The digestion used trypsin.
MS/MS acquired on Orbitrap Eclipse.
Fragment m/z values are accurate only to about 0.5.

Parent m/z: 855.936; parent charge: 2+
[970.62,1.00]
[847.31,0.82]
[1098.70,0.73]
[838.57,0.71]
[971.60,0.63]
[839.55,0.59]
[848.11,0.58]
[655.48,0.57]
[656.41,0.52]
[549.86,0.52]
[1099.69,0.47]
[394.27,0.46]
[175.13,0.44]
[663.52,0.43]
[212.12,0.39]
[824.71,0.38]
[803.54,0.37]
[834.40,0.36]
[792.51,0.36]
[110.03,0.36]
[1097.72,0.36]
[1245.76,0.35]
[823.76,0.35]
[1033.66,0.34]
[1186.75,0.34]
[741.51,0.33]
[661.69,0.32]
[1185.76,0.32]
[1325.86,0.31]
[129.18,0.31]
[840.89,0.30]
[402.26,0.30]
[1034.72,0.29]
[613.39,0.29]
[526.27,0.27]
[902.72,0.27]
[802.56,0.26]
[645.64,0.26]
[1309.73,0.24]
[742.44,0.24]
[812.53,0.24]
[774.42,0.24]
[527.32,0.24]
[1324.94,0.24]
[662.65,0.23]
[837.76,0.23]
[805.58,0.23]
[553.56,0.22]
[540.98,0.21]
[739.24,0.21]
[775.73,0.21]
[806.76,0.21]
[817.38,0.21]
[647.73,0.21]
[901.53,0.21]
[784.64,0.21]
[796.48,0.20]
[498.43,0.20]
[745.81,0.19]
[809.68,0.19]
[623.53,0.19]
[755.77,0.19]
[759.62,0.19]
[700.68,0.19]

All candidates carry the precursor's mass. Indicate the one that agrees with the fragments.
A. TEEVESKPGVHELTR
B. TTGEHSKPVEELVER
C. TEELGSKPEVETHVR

B; TTGEHSKPVEELVER. The matched b and y ions number 6 for A, 13 for B and 4 for C.

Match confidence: 99%
Fragment matches:
- immonium H, 110.03
- y1 or a2, 175.13
- y4-H2O or a5, 498.43
- b5, 526.27
- y9-H2O++, 540.98
- y9++, 549.86
- b6, 613.39
- y5, 645.64
- b7, 741.51
- y6, 774.42
- y14++, 805.58
- b8, 838.57
- prec-H2O++, 847.31
- y8, 970.62
- y8 isotope, 971.60
- y9, 1098.70
- y9 isotope, 1099.69
- y10, 1185.76